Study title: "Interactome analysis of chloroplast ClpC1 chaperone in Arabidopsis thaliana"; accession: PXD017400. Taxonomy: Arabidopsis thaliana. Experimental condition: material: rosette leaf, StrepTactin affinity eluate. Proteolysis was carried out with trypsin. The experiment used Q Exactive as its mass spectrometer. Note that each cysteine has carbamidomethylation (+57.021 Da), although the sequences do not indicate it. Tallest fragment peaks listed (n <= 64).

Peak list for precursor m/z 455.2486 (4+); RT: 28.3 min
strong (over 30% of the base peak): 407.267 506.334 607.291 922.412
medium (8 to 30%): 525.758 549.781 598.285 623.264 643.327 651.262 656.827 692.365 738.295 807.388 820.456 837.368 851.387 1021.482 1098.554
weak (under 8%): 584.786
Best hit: YKALSEKYDDVVFLK (prob. 90%)
Modified residues: none
Elemental formula: C86H132N18O25
Monoisotopic mass: 1816.9611 Da
Precursor error: +2.3 ppm
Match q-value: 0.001
Order not shown by the fragments: Y1-E6, Y8-D9, F13-K15
Matched peaks:
| m/z | ion |
|---|---|
| 407.267 | y3 |
| 506.334 | y4 |
| 549.781 | b9 2+ |
| 598.285 | b10-H2O 2+ |
| 607.291 | b10 2+ |
| 656.827 | b11 2+ |
| 692.365 | b6 |
| 820.456 | b7 |
| 1098.554 | b9 |